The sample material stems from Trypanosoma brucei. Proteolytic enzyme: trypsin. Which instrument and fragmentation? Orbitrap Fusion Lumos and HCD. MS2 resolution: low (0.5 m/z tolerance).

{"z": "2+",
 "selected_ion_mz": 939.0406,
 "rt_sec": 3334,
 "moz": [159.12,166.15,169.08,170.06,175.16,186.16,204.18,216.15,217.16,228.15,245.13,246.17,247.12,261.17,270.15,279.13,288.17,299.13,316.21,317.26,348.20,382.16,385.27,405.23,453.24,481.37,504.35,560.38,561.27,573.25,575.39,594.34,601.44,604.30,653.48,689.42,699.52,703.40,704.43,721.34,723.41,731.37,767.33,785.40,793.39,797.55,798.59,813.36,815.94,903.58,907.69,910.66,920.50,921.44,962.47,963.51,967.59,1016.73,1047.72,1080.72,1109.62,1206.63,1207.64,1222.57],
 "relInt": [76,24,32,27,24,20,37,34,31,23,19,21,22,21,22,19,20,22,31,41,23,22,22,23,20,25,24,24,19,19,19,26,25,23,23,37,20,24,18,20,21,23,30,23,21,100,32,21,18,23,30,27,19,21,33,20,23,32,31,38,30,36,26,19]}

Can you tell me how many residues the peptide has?
19 amino acid residues.

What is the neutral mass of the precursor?
1876.067 Da, the result of (m/z minus 1.00728) times 2.

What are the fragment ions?
y(2) +GK 204.18
y(3) +L 317.26
y(7) 601.44
y(9) +PV 797.55
y(10) +I 910.66
y(11) +H 1047.72
b(2) +VM[Oxidation] 247.12
b(6) 604.30
b(9) +LLH 967.59
b(10) +I 1080.72
y(2)-H2O 186.16
a(7) 689.42
y(9) isotope 798.59

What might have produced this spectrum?
* VM[Oxidation]ATGQLLHIPVGAGVLGK | 0.99

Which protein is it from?
ATP synthase subunit alpha, mitochondrial (Tb427.07.7420, Q9GS23), residues 120 to 138.

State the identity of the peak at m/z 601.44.
The signal at m/z 601.44 is annotated y(7): the last 7 residues (GAGVLGK), charge 1+.

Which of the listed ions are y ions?
y2, y3, y7, y9, y10 and y11.

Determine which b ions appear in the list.
b2, b6, b9 and b10.